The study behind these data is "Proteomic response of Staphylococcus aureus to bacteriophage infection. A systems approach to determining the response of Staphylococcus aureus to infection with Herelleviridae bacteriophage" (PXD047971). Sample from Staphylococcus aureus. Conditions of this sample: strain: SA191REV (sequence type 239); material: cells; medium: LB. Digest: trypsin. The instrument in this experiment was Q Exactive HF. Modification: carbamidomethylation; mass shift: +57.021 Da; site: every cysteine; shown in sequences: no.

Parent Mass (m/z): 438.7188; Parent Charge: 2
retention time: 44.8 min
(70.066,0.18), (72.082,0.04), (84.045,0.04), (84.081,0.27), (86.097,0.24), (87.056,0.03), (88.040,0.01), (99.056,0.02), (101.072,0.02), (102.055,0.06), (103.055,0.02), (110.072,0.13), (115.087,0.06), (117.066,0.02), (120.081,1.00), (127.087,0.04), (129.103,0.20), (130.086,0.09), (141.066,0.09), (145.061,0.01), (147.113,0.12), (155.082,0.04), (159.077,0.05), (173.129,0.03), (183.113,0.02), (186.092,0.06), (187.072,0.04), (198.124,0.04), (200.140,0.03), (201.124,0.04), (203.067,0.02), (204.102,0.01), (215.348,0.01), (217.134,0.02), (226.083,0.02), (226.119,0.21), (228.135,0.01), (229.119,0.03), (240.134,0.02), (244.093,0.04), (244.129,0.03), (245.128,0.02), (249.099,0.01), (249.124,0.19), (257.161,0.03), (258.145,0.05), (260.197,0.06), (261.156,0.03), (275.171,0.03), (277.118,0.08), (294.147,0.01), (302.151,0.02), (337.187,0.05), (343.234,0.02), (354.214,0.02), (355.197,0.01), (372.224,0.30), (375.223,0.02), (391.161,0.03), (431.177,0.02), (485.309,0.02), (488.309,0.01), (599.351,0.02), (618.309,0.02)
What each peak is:
147.113 → y1 +K
260.197 → y2 +L
375.223 → y3 +D
488.309 → y4 +I
187.072 → b2 +AD
129.103 → y1-H2O
130.086 → y1-NH3
159.077 → a2
84.081 → K-NH3 immonium
86.097 → L/I immonium
88.040 → D immonium
Best candidate: ADSDIDLK
Posterior probability: 90%
Lower-ranked matches: nothing close
Mods: none
Formula: C36H61N9O16
Calculated monoisotopic mass: 875.4236 Da
Mass error: -0.7 ppm
Share of listed intensity explained: 25%
Bond coverage: 5 of 7
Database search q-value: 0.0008